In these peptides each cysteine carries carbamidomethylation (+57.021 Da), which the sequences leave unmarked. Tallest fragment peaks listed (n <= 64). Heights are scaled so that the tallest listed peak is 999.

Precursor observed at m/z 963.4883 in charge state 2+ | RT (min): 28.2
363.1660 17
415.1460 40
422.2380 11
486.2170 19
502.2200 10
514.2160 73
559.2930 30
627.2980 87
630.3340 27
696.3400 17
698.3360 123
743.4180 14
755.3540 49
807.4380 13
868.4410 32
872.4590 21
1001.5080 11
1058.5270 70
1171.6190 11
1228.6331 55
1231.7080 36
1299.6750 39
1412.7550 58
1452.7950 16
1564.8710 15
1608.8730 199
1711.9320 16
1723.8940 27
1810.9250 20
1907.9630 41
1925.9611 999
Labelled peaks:
* 422.2380 = y(3)
* 559.2930 = y(4)
* 630.3340 = y(5)
* 743.4180 = y(6)
* 872.4590 = y(7)
* 1001.5080 = y(8)
* 1058.5270 = y(9)
* 1171.6190 = y(10)
* 1228.6331 = y(11)
* 1299.6750 = y(12)
* 1412.7550 = y(13)
* 1608.8730 = y(15)
* 1723.8940 = y(16)
* 1810.9250 = y(17)
* 415.1460 = b(4)
* 514.2160 = b(5)
* 627.2980 = b(6)
* 698.3360 = b(7)
* 755.3540 = b(8)
* 868.4410 = b(9)
* 486.2170 = a(5)
* 1925.9611 = precursor
Peptide call: DSDPVLAGIGEEIAHFQK
Conf.: almost certain, 99%
Formula: C85H132N22O29; Calculated mass: 1924.9531 Da; Share of listed intensity explained: 92%; Source protein: Nuclear pore complex protein Nup214 (Nup214, Q80U93); Location: 692-709; Observed mass: 1924.962 Da

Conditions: The sample material stems from Mus musculus. Experimental condition: extract: BONCAT-labelled protein enrichment (DBCO beads). Digestion was done with trypsin. Measurements were performed with timsTOF Pro as the instrument.